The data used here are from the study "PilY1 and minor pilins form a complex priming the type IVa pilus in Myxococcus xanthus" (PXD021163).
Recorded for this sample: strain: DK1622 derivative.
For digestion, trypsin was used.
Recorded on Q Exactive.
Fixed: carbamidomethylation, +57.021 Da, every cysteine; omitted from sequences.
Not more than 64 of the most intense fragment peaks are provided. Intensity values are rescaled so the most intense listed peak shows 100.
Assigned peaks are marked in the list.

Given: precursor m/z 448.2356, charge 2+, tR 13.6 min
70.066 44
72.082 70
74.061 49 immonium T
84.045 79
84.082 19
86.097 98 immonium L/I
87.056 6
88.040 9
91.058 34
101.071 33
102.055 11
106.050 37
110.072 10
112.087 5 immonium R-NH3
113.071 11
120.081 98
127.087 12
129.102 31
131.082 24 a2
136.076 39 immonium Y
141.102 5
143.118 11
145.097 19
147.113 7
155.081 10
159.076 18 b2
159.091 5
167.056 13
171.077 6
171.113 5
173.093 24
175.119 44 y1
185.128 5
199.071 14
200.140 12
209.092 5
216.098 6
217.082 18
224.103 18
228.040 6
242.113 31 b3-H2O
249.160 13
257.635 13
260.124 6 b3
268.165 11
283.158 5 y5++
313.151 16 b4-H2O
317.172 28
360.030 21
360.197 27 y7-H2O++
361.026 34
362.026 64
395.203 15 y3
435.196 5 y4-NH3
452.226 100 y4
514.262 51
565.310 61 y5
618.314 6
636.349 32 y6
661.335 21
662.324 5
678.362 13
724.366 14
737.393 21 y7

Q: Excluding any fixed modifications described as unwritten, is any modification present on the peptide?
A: No.

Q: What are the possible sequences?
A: ASTALGGYR, probability 99%

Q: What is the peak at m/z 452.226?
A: That peak, m/z 452.226, is y4: the last 4 residues (GGYR), charge 1+.

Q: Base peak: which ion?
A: m/z 452.226: y4, the last 4 residues (GGYR), charge 1+.